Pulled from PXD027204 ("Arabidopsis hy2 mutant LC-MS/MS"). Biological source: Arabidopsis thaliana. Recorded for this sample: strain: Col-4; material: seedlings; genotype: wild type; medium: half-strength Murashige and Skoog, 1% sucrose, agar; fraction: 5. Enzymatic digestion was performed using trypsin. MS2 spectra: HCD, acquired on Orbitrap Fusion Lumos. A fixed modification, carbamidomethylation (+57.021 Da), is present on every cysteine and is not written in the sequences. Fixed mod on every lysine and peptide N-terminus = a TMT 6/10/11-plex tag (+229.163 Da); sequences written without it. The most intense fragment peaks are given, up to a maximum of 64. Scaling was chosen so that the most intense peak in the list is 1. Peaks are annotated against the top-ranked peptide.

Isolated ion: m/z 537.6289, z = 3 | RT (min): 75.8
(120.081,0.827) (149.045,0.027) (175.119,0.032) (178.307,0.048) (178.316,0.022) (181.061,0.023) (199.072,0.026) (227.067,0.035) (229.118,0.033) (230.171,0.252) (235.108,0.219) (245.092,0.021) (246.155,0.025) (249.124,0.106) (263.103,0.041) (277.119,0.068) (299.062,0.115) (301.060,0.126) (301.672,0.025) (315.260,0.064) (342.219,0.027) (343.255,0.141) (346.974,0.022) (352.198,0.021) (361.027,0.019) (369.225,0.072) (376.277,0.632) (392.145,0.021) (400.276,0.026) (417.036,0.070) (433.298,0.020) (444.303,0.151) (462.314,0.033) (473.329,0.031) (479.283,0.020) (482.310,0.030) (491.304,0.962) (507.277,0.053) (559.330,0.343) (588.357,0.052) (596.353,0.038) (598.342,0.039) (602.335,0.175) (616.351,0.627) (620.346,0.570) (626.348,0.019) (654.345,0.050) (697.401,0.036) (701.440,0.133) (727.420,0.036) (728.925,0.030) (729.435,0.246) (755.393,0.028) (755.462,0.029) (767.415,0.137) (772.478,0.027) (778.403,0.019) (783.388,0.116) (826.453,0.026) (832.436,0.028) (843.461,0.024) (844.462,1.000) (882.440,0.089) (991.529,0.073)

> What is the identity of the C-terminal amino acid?
It is lysine (K).

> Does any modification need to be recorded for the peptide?
Yes - deamidation on N3.

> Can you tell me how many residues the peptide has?
A total of 10 residues.

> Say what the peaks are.
376.277 = y1 +K, 491.304 = y2 +D, 246.155 = y2^2+, 620.346 = y3 +E, 767.415 = y4 +F, 882.440 = y5 +D, 343.255 = b1 +I, 444.303 = b2 +T, 559.330 = b3 +N[+0.9840], 616.351 = b4 +G, 729.435 = b5 +L, 844.462 = b6 +D, 991.529 = b7 +F, 602.335 = y3-H2O, 301.672 = y3-H2O^2+, 598.342 = b4-H2O, 826.453 = b6-H2O, 315.260 = a1, 588.357 = a4, 701.440 = a5, 229.118 = int(LD), 235.108 = int(DF-CO), 249.124 = int(FE-CO), 263.103 = int(DF), 277.119 = int(FE), 392.145 = int(DFE), 120.081 = imm(F), 230.171 = intact tag

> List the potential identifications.
ITN[+0.9840]GLDFEDK
P(correct): 99%

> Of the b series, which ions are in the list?
b1, b2, b3, b4, b5, b6 and b7.

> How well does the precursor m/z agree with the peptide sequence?
Theory gives m/z 537.6274; the error is then +2.7 ppm.

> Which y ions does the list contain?
y1, y2, y3, y4 and y5.